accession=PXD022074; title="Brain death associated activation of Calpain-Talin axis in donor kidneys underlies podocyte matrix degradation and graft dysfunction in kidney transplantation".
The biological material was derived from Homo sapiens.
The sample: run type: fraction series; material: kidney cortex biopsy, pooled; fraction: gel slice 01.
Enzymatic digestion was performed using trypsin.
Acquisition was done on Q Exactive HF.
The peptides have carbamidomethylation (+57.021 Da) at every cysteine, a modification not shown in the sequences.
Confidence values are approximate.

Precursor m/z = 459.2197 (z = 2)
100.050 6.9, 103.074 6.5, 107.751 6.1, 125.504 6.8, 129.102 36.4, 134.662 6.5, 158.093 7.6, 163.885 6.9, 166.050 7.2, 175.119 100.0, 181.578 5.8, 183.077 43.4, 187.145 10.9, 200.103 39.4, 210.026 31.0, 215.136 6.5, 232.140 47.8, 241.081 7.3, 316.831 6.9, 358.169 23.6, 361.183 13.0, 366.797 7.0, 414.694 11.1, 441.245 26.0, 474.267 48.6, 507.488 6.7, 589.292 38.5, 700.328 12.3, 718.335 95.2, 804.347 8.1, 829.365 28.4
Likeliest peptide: AQEDLEGR - 99%
Formula: C36H60N12O16
Calculated mass: 916.4250 Da
Backbone bonds with an ion: 6 of 7
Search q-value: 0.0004
Source protein: Solute carrier family 23 member 1 (SLC23A1, Q9UHI7)
Stretches of unproven order: A1-Q2
Identified fragments: 158.093 (y1-NH3), 175.119 (y1), 183.077 (b2-NH3), 200.103 (b2), 232.140 (y2), 361.183 (y3), 414.694 (y7-H2O++), 474.267 (y4), 589.292 (y5), 700.328 (y6-H2O), 718.335 (y6), 829.365 (y7-NH3)